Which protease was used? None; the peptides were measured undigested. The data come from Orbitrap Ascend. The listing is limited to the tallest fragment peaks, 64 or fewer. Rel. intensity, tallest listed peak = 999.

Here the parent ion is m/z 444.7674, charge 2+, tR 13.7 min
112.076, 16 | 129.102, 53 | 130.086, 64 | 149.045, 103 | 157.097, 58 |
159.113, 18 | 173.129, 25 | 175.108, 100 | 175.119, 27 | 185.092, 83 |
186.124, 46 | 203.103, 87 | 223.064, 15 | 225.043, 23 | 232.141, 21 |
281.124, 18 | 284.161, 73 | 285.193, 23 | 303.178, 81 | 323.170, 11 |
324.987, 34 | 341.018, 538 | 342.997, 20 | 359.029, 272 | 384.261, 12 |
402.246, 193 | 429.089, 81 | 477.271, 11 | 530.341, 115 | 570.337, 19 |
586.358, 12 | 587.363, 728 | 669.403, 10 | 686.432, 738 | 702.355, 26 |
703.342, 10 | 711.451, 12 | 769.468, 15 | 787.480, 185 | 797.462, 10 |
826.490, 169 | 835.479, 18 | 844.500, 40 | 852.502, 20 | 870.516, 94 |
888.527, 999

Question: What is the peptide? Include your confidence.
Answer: TTVGKVAGR, confident

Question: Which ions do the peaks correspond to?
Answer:
ion	m/z
y1	175.119
y2	232.141
y3	303.178
y4	402.246
y5	530.341
y6	587.363
y7	686.432
y8	787.480
b2	203.103
b6	586.358
y6-NH3	570.337
y7-NH3	669.403
y8-H2O	769.468
b2-H2O	185.092
b3-H2O	284.161
a2	175.108
parent	888.527
int. VG-CO	129.102
int. VG	157.097
int. GK	186.124
int. VGK	285.193
int. VGKV	384.261

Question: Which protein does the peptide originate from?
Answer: A-kinase anchor protein 1, mitochondrial (AKAP1, Q92667), residues 366 to 374.

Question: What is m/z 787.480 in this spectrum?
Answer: The signal at m/z 787.480 corresponds to y8, namely the last 8 residues (TVGKVAGR), charge 1+.